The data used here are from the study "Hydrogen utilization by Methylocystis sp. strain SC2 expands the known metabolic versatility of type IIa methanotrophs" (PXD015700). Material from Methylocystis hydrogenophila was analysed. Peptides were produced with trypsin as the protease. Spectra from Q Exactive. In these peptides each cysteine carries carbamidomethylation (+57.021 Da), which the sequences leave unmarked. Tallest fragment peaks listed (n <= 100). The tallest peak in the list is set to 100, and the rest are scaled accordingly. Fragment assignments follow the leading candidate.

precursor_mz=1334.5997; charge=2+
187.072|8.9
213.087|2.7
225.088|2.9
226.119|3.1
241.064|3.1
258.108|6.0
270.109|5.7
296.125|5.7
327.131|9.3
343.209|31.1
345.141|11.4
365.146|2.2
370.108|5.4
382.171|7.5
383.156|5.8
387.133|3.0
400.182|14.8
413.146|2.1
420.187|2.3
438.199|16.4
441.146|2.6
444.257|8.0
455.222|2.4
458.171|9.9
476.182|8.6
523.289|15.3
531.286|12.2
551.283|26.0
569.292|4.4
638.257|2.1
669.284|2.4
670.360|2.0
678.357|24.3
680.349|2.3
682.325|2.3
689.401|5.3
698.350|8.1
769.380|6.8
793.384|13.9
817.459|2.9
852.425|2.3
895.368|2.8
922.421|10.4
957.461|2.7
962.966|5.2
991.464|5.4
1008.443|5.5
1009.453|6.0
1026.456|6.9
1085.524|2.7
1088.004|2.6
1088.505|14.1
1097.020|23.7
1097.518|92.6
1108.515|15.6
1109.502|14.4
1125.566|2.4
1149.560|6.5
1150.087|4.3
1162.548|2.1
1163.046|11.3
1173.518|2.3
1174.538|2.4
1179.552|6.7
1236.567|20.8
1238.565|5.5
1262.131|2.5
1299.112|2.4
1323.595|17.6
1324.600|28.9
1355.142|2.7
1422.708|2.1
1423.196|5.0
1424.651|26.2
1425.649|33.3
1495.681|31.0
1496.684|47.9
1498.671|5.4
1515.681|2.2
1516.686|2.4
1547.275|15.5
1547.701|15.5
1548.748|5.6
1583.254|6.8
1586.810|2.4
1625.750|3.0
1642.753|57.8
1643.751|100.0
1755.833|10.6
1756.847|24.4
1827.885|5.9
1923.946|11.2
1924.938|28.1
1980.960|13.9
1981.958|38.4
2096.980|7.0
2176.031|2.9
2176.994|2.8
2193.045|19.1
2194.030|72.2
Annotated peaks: y3 = 343.209, y4 = 444.257, y5 = 531.286, y6 = 678.357, y7 = 793.384, y8 = 922.421, y9 = 1108.515, y10 = 1179.552, y11 = 1236.567, y12 = 1323.595, y13 = 1424.651, y14 = 1495.681, y15 = 1642.753, y16 = 1755.833, y18 = 1923.946, y19 = 1980.960, y21 = 2193.045, y21++ = 1097.020, y22++ = 1162.548, b2 = 187.072, b3 = 258.108, b4 = 345.141, b5 = 476.182, b11 = 1026.456, b12 = 1173.518, y21-H2O++ = 1088.004, y21-NH3++ = 1088.505, b4-H2O = 327.131, b5-H2O = 458.171, b10-H2O = 895.368, b11-H2O = 1008.443, int GPA = 226.119, int PDG = 270.109, int PDGPA = 438.199, int PDGPAI = 551.283, b11-H2O isotope = 1009.453, y13 isotope = 1425.649, y14 isotope = 1496.684, y15 isotope = 1643.751
Potential peptides:
- GEASMPDGPAIFATSGAWEDFSTPAR 99%
Modified residues: none
Molecular formula: C117H170N30O40S
Monoisotopic mass: 2667.1911 Da
Error: -2.4 ppm
Bond coverage: 20 of 25
Neutral mass: 2667.185 Da